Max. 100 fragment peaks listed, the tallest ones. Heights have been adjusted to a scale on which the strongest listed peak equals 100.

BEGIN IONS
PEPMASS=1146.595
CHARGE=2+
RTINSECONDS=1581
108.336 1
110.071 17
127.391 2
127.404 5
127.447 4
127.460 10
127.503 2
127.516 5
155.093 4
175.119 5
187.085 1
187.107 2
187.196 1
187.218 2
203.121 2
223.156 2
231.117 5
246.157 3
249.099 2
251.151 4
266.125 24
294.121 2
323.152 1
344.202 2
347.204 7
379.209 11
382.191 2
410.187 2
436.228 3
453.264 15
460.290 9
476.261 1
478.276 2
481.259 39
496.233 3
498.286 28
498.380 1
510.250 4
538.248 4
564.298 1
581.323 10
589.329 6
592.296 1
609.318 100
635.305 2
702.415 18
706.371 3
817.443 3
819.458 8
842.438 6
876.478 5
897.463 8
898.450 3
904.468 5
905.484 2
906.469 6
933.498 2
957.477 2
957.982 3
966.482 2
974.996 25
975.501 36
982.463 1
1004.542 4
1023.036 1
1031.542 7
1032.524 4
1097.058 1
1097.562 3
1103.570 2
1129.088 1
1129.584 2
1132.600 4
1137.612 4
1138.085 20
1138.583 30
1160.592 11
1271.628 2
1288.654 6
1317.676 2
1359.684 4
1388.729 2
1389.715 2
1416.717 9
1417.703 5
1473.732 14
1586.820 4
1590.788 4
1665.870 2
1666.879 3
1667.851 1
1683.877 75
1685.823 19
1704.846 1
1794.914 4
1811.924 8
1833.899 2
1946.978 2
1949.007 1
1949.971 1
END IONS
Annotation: 175.119 = y1 +R, 246.157 = y2 +A, 347.204 = y3 +T, 460.290 = y4 +I, 589.329 = y5 +E, 702.415 = y6 +I, 817.443 = y7 +D, 904.468 = y8 +S, 975.501 = y9 +A, 1103.570 = y10 +Q, 1160.592 = y11 +G, 1288.654 = y12 +Q, 1359.684 = y13 +A, 1416.717 = y14 +G, 1473.732 = y15 +G, 1586.820 = y16 +L, 1683.877 = y17 +P, 842.438 = y17^2, 1811.924 = y18 +Q, 906.469 = y18^2, 1949.007 = y19 +H, 974.996 = y19^2, 1031.542 = y20^2 +I, 1097.058 = y21^2 +M, 231.117 = b2 +VM, 344.202 = b3 +I, 481.259 = b4 +H, 609.318 = b5 +Q, 706.371 = b6 +P, 819.458 = b7 +L, 876.478 = b8 +G, 933.498 = b9 +G, 1004.542 = b10 +A, 1132.600 = b11 +Q, 1317.676 = b13 +GQ, 1388.729 = b14 +A, 1590.788 = b16 +SD, 1271.628 = y12-NH3, 1665.870 = y17-H2O, 1794.914 = y18-NH3, 897.463 = y18-H2O^2, 966.482 = y19-NH3^2, 1023.036 = y20-NH3^2, 592.296 = b5-NH3, 203.121 = a2, 453.264 = a4, 581.323 = a5, 1138.085 = precursor-NH3^2, 223.156 = internal-IH-CO, 251.151 = internal-IH, 266.125 = internal-HQ, 379.209 = internal-IHQ, 382.191 = internal-MIH, 476.261 = internal-IHQP, 510.250 = internal-MIHQ, 110.071 = Imm-H, 1097.562 = y21^2 isotope, 1138.583 = precursor-NH3^2 isotope, 1666.879 = y17-H2O isotope
Best match: VMIHQPLGGAQGQASDIEITAR
Assignment confidence: 99%
Molecular formula: C97H162N30O32S
Matched intensity: 81%
Cleavages seen: 21 of 21
Protein: ATP-dependent Clp protease proteolytic subunit (clpP, F0RD59)

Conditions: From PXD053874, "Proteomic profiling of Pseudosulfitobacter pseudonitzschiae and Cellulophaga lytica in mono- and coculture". Organisms in this study: Cellulophaga lytica and Pseudosulfitobacter pseudonitzschiae. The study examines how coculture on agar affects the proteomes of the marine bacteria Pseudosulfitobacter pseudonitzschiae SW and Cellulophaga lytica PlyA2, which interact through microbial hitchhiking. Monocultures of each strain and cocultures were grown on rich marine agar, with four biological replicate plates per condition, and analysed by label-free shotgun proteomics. Conditions of this sample: material: cells from agar colonies; medium: RMAR agar (1.2% agar). Proteolytic enzyme: trypsin. The mass spectrometer used was Orbitrap Exploris 480, with HCD as the fragmentation method.